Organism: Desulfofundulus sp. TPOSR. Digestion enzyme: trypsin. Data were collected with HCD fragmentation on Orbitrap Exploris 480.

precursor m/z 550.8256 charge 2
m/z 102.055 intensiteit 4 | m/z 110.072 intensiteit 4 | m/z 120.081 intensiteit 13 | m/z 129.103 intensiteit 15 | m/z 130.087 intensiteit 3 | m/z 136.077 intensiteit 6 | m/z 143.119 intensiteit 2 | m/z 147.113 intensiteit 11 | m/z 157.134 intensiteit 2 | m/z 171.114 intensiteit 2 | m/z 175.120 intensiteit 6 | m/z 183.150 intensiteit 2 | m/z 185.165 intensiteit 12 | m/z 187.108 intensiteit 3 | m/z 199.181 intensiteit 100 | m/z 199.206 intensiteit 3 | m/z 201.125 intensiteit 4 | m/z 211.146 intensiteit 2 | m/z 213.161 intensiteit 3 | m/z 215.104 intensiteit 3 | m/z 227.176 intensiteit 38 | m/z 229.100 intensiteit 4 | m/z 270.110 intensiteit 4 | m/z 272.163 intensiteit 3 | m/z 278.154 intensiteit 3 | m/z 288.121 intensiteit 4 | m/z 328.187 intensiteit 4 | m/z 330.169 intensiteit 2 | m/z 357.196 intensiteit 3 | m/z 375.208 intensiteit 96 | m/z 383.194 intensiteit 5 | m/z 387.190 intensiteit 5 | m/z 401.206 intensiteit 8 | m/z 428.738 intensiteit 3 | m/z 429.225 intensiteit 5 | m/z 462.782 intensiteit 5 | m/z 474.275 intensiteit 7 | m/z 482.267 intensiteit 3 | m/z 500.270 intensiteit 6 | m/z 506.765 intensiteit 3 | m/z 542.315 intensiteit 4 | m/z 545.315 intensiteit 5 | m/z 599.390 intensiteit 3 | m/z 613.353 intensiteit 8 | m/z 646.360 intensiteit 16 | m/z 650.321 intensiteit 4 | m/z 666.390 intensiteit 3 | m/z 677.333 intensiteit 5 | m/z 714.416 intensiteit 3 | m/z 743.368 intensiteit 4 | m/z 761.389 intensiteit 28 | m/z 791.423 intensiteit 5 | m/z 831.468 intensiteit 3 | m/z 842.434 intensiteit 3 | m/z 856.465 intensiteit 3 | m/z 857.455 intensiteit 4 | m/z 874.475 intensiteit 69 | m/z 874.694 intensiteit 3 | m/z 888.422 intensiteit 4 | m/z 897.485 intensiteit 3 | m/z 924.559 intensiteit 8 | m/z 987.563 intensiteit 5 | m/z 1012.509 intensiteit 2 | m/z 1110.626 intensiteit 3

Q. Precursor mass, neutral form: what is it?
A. With 1.00728 as the proton mass, (m/z − 1.00728) × 2 = 1099.637 Da.

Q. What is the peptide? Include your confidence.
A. LILDTAVPMK [99%]

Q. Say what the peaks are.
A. y1-H2O = 129.103, y1-NH3 = 130.087, int(AV-CO) = 143.119, y1 = 147.113, int(AV) = 171.114, a2 = 199.181, b2 = 227.176, int(PM) = 229.100, int(DTA-H2O) = 270.110, int(TAV) = 272.163, y2 = 278.154, int(DTA) = 288.121, int(LDT) = 330.169, y3-H2O = 357.196, y3 = 375.208, int(DTAV) = 387.190, int(LDTA) = 401.206, y8-H2O²⁺ = 428.738, y8-NH3²⁺ = 429.225, y4 = 474.275, precursor-NH3²⁺ = 542.315, y5 = 545.315, y6 = 646.360, y7 = 761.389, y8-H2O = 856.465, y8-NH3 = 857.455, y8 = 874.475, y9 = 987.563
Apparently also in the isolation window: LVDVLGEPIDGKGPIK (3+), giving b2 = 213.161, b3 = 328.187, y6 = 599.390, y7 = 714.416, y9 = 924.559, y11 = 1110.626